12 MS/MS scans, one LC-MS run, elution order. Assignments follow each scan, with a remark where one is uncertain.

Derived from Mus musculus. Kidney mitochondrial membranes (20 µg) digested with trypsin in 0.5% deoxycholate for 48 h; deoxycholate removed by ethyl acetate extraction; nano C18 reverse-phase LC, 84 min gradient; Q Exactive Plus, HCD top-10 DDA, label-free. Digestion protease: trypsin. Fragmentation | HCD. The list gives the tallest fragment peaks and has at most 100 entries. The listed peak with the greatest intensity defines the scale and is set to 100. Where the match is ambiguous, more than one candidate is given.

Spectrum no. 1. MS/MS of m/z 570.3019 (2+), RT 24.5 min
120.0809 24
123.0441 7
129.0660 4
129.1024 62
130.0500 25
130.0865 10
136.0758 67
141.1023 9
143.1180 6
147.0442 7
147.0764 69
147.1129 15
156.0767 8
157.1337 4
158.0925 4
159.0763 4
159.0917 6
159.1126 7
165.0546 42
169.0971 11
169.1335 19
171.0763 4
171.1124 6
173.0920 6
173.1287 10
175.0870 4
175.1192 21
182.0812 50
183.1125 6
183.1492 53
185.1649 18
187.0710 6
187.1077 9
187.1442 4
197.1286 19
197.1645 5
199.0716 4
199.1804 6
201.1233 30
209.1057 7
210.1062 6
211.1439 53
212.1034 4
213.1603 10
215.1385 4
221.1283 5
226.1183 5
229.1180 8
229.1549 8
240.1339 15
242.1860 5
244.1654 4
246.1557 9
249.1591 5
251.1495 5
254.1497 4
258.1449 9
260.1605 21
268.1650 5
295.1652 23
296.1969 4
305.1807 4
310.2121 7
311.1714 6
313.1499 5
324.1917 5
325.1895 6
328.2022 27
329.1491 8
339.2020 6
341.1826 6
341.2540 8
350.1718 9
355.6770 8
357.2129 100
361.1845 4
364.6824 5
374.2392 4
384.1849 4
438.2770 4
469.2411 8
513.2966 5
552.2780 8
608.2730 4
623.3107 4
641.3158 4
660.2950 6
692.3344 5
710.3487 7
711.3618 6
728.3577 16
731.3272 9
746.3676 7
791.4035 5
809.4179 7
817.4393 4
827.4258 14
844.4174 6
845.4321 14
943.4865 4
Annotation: 175.1192 y1; 246.1557 y2; 361.1845 y3; 660.2950 y6; 731.3272 y7; 844.4174 y8; 943.4865 y9; 197.1286 b2; 296.1969 b3; 158.0925 y1-17; 169.1335 a2
Sequence: VPVIAPSDDAR - 55%

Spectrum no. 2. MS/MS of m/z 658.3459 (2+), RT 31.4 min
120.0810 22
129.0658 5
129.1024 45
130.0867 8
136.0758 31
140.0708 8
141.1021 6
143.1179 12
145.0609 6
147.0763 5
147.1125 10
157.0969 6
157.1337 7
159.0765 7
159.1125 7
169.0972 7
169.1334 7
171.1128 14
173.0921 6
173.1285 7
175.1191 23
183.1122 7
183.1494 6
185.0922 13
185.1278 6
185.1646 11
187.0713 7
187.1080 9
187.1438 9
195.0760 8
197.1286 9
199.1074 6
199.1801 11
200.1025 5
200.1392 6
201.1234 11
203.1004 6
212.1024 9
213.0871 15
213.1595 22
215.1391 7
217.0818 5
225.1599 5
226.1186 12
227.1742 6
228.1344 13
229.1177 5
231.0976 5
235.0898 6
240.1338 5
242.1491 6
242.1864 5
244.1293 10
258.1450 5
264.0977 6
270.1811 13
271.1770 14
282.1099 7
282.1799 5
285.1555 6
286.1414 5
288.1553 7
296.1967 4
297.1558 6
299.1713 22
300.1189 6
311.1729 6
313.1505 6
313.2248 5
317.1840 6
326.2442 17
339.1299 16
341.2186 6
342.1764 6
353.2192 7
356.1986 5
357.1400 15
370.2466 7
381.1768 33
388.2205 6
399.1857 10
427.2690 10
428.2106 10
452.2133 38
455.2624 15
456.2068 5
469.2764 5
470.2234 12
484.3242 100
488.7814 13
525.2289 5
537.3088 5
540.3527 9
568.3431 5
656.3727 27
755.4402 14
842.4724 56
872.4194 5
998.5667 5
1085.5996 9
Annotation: 175.1191 y1; 484.3242 y4; 656.3727 y6; 755.4402 y7; 842.4724 y8; 998.5667 y10; 1085.5996 y11; 231.0976 b2; 271.1770 y2-17; 370.2466 y3-17; 213.0871 b2-18; 300.1189 b3-18; 357.1400 b4-18; 456.2068 b5-18; 203.1004 a2; 226.1186 int SGV-18; 244.1293 int SGV
Sequence: ETSGVSVGDPVLR - 99%
Precursor error: -0.5 ppm; Matched intensity: 30%; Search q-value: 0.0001

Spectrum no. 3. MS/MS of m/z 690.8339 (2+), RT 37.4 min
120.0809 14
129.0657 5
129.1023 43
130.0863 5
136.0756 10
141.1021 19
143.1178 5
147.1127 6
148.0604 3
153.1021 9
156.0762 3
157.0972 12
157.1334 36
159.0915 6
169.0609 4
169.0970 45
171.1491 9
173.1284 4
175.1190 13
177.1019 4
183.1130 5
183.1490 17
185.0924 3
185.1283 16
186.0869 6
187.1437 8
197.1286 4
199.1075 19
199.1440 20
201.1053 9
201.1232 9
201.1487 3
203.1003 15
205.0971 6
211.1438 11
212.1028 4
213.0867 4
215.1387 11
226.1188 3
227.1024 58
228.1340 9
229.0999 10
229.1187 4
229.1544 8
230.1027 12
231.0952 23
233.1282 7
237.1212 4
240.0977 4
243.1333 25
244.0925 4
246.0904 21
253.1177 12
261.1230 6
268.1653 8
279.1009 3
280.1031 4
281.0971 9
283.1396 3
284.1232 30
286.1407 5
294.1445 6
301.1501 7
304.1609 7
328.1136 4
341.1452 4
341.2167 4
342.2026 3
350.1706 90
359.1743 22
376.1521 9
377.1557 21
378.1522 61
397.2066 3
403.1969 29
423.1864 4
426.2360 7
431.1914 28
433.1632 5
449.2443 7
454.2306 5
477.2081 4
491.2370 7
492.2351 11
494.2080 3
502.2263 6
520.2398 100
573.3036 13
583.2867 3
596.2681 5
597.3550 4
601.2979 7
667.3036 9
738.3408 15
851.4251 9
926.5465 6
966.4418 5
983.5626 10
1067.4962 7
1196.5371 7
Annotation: 175.1190 y1; 304.1609 y2; 596.2681 y4; 667.3036 y5; 738.3408 y6; 851.4251 y7; 1067.4962 y9; 1196.5371 y10; 185.1283 b2; 397.2066 b4-18; 157.1334 a2; 136.0756 Imm-Y
Sequence: AIETDIAAYEER - 90%
Precursor error: -2.6 ppm; Matched intensity: 11%; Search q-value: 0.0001

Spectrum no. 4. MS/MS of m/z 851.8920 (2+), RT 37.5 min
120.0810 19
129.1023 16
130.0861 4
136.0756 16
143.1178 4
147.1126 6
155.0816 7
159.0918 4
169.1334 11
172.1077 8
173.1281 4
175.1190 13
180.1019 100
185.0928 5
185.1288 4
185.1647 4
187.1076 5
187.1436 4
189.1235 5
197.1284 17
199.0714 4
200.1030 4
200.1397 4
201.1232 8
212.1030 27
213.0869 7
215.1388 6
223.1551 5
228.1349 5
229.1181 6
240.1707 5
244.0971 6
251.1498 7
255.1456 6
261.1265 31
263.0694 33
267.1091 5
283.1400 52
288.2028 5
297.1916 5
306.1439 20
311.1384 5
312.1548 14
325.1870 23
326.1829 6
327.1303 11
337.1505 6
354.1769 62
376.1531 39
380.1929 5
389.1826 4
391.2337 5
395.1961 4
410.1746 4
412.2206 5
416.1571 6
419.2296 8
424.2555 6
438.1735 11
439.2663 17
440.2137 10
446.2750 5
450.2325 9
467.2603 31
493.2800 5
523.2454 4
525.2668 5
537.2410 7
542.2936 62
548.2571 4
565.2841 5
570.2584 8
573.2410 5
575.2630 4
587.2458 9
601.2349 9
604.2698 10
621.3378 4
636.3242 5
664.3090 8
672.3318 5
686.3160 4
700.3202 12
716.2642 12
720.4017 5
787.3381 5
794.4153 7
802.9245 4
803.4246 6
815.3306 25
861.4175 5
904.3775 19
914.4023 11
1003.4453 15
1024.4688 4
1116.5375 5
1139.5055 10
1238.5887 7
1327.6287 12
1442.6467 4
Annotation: 189.1235 y2; 604.2698 y5; 904.3775 y8; 1003.4453 y9; 1116.5375 y10; 1327.6287 y12; 664.3090 y12^2; 1442.6467 y13; 261.1265 b2; 376.1531 b3; 587.2458 b5; 700.3202 b6; 197.1284 b2-64; 312.1548 b3-64; 136.0756 Imm-Y
Sequence: IM[Oxidation]DPNIVGNEHYDVA - 99%
Precursor error: +1.5 ppm; Matched intensity: 19%; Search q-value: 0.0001

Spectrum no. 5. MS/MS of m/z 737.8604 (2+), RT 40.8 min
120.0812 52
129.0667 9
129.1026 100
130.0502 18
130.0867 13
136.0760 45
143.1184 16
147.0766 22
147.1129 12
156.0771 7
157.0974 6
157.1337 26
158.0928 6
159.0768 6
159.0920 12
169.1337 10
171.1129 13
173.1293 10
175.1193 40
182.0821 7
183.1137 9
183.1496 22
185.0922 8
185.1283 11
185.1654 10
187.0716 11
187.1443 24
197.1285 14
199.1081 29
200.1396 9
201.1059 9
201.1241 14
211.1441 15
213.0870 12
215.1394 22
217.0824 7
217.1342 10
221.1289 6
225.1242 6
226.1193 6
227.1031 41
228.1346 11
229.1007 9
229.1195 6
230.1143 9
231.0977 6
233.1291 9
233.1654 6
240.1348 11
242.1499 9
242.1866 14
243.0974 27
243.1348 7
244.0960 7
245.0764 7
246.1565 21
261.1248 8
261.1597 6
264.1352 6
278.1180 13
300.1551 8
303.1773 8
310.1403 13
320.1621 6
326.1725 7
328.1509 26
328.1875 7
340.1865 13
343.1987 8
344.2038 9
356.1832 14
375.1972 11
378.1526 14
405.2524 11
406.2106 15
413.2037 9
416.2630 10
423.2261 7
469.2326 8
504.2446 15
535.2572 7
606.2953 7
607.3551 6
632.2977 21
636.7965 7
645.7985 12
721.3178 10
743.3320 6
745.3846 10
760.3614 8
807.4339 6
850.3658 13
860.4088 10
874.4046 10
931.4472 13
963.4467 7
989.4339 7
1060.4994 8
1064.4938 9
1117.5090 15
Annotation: 147.0766 y1; 278.1180 y2; 406.2106 y3; 535.2572 y4; 606.2953 y5; 721.3178 y6; 850.3658 y7; 963.4467 y8; 1064.4938 y9; 645.7985 y11^2; 185.1283 b2; 129.0667 y1-18; 130.0502 y1-17; 636.7965 y11-18^2; 607.3551 b6-18; 157.1337 a2
Sequence: ALPETIEDAEKMQ - 90%
Precursor error: +2.8 ppm; Matched intensity: 14%; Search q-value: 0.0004

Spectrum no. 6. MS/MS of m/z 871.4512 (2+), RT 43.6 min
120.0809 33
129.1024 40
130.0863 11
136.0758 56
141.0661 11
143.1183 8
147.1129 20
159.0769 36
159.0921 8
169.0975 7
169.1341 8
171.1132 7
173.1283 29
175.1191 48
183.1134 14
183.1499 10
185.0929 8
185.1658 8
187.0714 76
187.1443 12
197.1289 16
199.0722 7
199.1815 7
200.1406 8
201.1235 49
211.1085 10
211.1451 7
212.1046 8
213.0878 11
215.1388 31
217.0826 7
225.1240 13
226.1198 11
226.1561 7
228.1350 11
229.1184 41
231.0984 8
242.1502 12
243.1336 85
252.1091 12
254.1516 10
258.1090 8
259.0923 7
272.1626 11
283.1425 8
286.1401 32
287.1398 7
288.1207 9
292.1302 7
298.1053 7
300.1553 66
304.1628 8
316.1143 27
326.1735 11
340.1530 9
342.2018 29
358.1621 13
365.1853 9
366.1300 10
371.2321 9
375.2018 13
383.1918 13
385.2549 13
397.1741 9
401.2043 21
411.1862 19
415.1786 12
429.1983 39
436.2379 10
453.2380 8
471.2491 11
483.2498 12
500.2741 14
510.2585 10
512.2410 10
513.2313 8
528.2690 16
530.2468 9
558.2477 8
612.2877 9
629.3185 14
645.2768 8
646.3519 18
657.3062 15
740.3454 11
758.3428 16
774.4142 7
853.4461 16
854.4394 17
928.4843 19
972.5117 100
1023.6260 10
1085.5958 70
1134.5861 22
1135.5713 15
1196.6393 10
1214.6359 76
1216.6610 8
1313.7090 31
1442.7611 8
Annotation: 175.1191 y1; 304.1628 y2; 375.2018 y3; 646.3519 y6; 774.4142 y7; 436.2379 y8^2; 972.5117 y9; 1085.5958 y10; 1214.6359 y11; 1313.7090 y12; 1442.7611 y13; 187.0714 b2; 300.1553 b3; 429.1983 b4; 528.2690 b5; 657.3062 b6; 287.1398 y2-17; 629.3185 y6-17; 854.4394 y8-17; 1196.6393 y11-18; 411.1862 b4-18; 510.2585 b5-18; 1135.5713 b11-18; 159.0769 a2; 272.1626 a3; 401.2043 a4; 500.2741 a5; 187.1443 int LT-28; 197.1289 int LT-18; 201.1235 int EV-28; 211.1085 int EV-18; 215.1388 int LT; 225.1240 int EL-18; 226.1198 int PQ; 229.1184 int EV; 243.1336 int EL; 283.1425 int PQG; 340.1530 int EVE-18; 342.2018 int LEV; 358.1621 int EVE; 471.2491 int ELEV
Sequence: GELEVELTPQGTLAER - 99%
Precursor error: -0.9 ppm; Matched intensity: 60%; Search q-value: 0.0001

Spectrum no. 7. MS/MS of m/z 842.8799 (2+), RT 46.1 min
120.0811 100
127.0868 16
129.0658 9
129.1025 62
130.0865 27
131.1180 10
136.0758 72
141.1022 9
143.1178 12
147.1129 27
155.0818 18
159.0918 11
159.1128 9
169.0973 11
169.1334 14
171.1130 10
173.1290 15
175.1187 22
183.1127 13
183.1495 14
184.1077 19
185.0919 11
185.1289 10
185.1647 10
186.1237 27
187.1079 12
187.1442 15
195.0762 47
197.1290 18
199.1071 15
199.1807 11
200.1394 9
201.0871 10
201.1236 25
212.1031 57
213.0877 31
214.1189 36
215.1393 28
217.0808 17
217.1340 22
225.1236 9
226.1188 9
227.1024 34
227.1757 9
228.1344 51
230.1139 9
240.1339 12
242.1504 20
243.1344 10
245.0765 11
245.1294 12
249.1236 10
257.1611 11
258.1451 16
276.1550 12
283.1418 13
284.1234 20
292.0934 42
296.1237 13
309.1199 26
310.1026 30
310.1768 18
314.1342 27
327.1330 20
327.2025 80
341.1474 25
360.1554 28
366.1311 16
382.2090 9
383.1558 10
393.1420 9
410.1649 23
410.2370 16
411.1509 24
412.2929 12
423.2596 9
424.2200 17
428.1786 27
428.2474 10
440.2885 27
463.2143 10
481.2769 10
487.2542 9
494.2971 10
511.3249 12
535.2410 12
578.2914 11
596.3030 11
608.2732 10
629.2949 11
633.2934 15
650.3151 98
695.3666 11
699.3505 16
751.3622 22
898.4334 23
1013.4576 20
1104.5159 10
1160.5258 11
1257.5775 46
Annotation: 147.1129 y1; 310.1768 y2; 424.2200 y3; 650.3151 y5; 751.3622 y6; 898.4334 y7; 1013.4576 y8; 1160.5258 y9; 1257.5775 y10; 629.2949 y10^2; 212.1031 b2; 327.1330 b3; 428.1786 b4; 129.1025 y1-18; 130.0865 y1-17; 633.2934 y5-17; 195.0762 b2-17; 309.1199 b3-18; 310.1026 b3-17; 410.1649 b4-18; 411.1509 b4-17; 184.1077 a2; 296.1237 int PDT-18; 314.1342 int PDT; 341.1474 int PEN; 360.1554 int PFD; 608.2732 int PFDFT; 120.0811 Imm-F; 136.0758 Imm-Y
Sequence: NPDTPFDFTPENYK - 99%
Precursor error: +2.1 ppm; Matched intensity: 46%; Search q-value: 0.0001

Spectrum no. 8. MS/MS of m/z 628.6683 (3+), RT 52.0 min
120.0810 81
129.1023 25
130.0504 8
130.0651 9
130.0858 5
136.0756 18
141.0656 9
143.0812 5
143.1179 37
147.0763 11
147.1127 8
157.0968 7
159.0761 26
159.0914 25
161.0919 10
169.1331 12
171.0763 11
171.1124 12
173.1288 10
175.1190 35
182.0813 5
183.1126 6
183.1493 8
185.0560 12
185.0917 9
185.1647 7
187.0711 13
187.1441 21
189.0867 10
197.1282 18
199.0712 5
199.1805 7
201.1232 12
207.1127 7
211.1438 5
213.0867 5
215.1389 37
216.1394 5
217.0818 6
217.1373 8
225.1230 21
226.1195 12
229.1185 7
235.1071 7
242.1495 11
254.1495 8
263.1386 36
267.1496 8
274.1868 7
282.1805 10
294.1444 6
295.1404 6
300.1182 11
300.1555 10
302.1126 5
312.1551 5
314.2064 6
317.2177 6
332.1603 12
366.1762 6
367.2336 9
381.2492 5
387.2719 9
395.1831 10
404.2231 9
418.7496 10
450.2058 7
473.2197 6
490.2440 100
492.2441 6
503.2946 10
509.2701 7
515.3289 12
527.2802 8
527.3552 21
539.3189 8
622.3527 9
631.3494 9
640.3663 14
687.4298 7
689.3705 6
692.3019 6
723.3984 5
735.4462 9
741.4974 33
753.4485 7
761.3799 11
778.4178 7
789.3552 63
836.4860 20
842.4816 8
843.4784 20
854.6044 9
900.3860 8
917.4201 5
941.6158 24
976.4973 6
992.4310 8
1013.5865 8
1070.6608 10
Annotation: 175.1190 y1; 490.2440 y4; 692.3019 y6; 789.3552 y7; 395.1831 y7^2; 917.4201 y8; 527.2802 b6; 640.3663 b7; 753.4485 b8; 473.2197 y4-17; 900.3860 y8-17; 450.2058 y8-18^2; 509.2701 b6-18; 622.3527 b7-18; 735.4462 b8-18; 836.4860 b9-18; 171.1124 a2; 242.1495 a3; 226.1195 int PAG; 300.1182 int PSD; 314.2064 int SLL; 539.3189 int PAGSLL
Sequence: TPAGSLLLTIQPSDPMSR - 90%
Precursor error: +0.4 ppm; Matched intensity: 28%; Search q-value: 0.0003

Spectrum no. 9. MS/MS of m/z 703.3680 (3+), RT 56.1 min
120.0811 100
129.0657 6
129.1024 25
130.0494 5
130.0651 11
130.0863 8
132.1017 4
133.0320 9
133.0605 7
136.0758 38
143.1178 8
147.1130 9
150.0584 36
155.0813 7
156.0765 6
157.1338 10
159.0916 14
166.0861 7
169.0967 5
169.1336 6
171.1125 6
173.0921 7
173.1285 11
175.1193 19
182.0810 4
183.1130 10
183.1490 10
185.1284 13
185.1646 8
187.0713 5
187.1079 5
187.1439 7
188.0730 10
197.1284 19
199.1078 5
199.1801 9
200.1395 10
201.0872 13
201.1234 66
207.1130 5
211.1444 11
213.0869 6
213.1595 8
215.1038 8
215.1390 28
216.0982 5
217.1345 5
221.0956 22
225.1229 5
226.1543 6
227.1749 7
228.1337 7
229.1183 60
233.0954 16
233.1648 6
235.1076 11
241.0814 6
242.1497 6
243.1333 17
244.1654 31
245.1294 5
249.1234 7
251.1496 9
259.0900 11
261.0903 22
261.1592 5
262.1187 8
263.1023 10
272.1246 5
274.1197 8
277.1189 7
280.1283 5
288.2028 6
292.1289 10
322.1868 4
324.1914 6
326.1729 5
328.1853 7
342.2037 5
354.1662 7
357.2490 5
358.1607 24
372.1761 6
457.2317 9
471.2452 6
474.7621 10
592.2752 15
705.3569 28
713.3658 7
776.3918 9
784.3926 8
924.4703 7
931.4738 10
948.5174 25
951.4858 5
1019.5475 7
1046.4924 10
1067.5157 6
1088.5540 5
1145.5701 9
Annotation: 147.1130 y1; 244.1654 y2; 357.2490 y3; 948.5174 y8; 474.7621 y8^2; 1019.5475 y9; 229.1183 b2; 358.1607 b3; 471.2452 b4; 129.1024 y1-18; 130.0863 y1-17; 226.1543 y2-18; 924.4703 b9-18; 201.1234 a2; 274.1197 int GSF-18; 292.1289 int GSF; 324.1914 int EIV-18; 328.1853 int IVD; 342.2037 int EIV; 354.1662 int EEI-18; 372.1761 int EEI; 457.2317 int EIVD; 592.2752 int PEDIH; 705.3569 int PEDIHI; 120.0811 Imm-F
Sequence: VEEIVDIGSFAPEDIHIPK - 90%
Precursor error: -0.7 ppm; Matched intensity: 41%; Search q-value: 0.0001

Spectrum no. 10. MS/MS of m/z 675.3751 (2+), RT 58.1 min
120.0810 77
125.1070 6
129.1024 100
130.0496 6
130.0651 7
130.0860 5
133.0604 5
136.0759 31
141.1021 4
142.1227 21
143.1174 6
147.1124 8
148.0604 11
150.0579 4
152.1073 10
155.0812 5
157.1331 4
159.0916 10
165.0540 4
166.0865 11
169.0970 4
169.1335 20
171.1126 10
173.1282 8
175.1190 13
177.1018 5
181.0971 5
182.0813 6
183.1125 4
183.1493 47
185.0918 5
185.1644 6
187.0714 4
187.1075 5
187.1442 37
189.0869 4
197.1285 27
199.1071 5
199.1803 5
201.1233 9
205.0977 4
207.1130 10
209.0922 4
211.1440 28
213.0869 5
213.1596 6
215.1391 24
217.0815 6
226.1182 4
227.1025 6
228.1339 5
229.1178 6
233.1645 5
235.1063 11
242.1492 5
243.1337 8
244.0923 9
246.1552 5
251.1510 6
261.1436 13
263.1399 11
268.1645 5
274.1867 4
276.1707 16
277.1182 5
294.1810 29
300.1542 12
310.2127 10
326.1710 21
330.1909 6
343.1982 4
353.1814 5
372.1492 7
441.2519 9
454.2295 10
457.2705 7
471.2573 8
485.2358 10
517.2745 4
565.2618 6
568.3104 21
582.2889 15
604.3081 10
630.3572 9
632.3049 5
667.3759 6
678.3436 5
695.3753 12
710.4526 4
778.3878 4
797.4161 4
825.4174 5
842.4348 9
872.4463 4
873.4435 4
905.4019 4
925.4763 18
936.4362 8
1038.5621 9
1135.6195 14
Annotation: 166.0865 y1; 294.1810 y2; 441.2519 y3; 925.4763 y7; 1038.5621 y8; 1135.6195 y9; 568.3104 y9^2; 215.1391 b2; 276.1707 y2-18; 197.1285 b2-18; 187.1442 a2; 326.1710 int PLD; 372.1492 int DQQ; 454.2295 int PLDQ; 485.2358 int LDQQ; 517.2745 int QQLF; 582.2889 int PLDQQ; 695.3753 int PLDQQL; 120.0810 Imm-F
Sequence: LTPLDQQLFKF - 99%
Precursor error: -2.5 ppm; Matched intensity: 34%; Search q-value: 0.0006

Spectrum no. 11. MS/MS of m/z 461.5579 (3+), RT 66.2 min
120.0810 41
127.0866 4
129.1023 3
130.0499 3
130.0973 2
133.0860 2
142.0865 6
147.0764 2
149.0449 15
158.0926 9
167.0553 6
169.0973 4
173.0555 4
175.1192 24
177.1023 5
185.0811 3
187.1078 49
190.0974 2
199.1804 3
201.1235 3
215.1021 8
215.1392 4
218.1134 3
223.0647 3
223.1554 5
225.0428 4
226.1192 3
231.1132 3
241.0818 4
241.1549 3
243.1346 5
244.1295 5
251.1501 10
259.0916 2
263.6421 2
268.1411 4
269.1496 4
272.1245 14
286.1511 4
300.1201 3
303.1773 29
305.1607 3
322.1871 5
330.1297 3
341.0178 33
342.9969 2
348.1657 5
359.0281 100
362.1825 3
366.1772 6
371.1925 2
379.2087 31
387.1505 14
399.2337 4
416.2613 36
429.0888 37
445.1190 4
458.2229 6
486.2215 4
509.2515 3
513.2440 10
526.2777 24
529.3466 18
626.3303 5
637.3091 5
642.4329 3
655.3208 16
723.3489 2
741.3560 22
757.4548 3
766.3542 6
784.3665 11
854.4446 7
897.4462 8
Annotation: 175.1192 y1; 322.1871 y2; 379.2087 y3; 526.2777 y4; 263.6421 y4^2; 655.3208 y5; 784.3665 y6; 897.4462 y7; 215.1021 b2; 330.1297 b3; 387.1505 b4; 486.2215 b5; 158.0926 y1-17; 305.1607 y2-17; 362.1825 y3-17; 509.2515 y4-17; 637.3091 y5-18; 766.3542 y6-18; 187.1078 a2; 458.2229 a5; 272.1245 int VDG; 371.1925 int VDGV; 120.0810 Imm-F
Sequence: DVDGVLEEFGFR - 99%
Precursor error: +0.3 ppm; Matched intensity: 39%; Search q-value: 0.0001

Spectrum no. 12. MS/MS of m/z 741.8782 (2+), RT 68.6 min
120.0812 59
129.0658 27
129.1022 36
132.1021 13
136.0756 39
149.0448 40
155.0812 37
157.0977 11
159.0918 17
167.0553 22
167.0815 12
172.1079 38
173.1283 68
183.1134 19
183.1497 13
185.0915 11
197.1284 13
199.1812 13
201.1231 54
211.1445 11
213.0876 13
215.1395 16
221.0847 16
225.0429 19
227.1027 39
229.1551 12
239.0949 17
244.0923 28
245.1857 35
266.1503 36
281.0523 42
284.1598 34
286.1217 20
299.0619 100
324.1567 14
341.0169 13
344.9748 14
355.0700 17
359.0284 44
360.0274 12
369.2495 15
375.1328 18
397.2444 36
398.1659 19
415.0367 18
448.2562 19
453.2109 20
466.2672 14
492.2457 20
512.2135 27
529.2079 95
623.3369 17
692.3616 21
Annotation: 132.1021 y1; 245.1857 y2; 129.0658 b2; 244.0923 b3; 398.1659 b5; 529.2079 b6
Sequence: GADPGMPEPSVLSLL - 65%